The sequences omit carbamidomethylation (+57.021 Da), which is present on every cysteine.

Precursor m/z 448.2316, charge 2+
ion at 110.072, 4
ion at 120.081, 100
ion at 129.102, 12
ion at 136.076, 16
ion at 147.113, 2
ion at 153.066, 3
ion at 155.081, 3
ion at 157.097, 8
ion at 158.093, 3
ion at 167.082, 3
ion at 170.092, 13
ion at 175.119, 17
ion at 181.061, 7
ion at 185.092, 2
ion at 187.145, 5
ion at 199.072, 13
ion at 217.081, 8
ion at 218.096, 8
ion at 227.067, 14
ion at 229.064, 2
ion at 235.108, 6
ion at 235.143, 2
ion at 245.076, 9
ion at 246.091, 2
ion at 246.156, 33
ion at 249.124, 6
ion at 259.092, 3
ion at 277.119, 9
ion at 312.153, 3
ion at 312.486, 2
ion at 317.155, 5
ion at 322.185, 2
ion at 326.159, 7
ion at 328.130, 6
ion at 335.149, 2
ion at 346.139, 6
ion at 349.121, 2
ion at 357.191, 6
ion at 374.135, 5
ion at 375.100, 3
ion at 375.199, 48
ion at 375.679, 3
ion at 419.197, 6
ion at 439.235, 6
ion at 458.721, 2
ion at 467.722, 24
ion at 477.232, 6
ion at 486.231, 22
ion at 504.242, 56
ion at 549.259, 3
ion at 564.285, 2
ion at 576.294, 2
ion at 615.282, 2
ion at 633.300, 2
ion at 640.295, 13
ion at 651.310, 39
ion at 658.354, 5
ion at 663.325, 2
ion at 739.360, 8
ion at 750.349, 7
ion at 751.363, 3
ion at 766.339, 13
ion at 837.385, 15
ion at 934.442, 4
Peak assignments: Y immonium 136.076 | y6 640.295 | a2 129.102 | b2 157.097 | y7 739.360 | y5 477.232 | y1 147.113
Best hit: GVVYGTDGK 90%
Modifications: none; Calculated monoisotopic mass: 894.4447 Da; Mass error: +4.4 ppm; Cleavages seen: 4 of 8; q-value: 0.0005; Species: Mus musculus; Observed mass: 894.449 Da; Residues whose order the peaks leave open: G1-V2, G5-G8
Likely also present: EDFEEAR (2+, m/z 448.19): y1 175.119 | b2 245.076 | y2 246.156 | y3 375.199 | y4 504.242 | y5 651.310 | y6 766.339

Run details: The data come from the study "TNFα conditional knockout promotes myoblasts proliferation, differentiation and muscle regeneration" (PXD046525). The sample derives from Mus musculus. The sample: material: primary myoblasts; genotype: floxed control (Tnf flox); time: 2 days differentiation; extract: cytoplasmic protein fraction. The digesting enzyme was trypsin. Instrument: Orbitrap Exploris 480 (fragmentation by HCD).